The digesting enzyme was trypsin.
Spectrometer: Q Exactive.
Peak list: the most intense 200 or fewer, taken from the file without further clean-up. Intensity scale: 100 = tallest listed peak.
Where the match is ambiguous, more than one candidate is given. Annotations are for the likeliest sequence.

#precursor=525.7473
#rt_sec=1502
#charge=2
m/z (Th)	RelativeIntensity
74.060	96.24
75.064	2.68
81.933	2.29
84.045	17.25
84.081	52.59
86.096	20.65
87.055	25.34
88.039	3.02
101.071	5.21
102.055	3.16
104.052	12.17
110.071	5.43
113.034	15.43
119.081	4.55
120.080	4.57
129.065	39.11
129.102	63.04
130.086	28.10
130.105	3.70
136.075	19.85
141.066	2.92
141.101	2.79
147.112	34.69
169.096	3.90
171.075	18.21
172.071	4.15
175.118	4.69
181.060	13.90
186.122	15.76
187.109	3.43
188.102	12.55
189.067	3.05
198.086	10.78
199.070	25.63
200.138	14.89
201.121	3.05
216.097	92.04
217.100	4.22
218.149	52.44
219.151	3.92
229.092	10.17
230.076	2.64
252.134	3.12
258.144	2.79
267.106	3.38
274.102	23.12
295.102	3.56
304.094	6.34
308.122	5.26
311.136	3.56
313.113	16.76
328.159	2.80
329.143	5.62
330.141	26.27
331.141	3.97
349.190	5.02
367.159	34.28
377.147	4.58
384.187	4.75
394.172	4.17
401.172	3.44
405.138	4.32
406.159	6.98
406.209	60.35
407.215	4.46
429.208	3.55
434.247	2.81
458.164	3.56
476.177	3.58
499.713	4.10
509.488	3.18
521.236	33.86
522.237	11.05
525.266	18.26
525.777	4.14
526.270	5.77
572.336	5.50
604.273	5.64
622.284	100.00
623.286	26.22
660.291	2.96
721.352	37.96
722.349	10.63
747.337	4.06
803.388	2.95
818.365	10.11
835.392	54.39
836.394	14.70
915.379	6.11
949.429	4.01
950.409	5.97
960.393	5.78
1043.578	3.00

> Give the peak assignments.
a1 (74.060), a1 M+1 (75.064), imm. K-NH3 (84.081), imm. N (87.055), imm. D (88.039), imm. M (104.052), y1-H2O (129.102), y1-NH3 (130.086), y1-H2O M+1 (130.105), y1 (147.112), a2 (188.102), int GM (189.067), b2-H2O (198.086), b2-NH3 (199.070), y2-H2O (200.138), y2-NH3 (201.121), b2 (216.097), b2 M+1 (217.100), y2 (218.149), y2 M+1 (219.151), int NN (229.092), int TDG (274.102), int DGM (304.094), b3-NH3 (313.113), int NNV (328.159), b3 (330.141), b3 M+1 (331.141), y3 (349.190), y4 (406.209), y4 M+1 (407.215), b4 (429.208), y5 (521.236), y5 M+1 (522.237), y6-H2O (604.273), y6 (622.284), y6 M+1 (623.286), y7 (721.352), y8-NH3 (818.365), y8 (835.392), y8 M+1 (836.394), y9 (949.429)

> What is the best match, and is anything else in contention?
TNNVTDGMAK
Match confidence: 99%

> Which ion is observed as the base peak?
m/z 622.284 is identified as y6, representing the last 6 residues (TDGMAK), charge 1+.

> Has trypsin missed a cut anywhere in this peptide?
The peptide contains none.

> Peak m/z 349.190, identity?
The identity of the m/z 349.190 peak is y3: the last 3 residues (MAK), charge 1+.

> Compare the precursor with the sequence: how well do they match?
The error is -1.1 ppm relative to the theoretical m/z of 525.7479.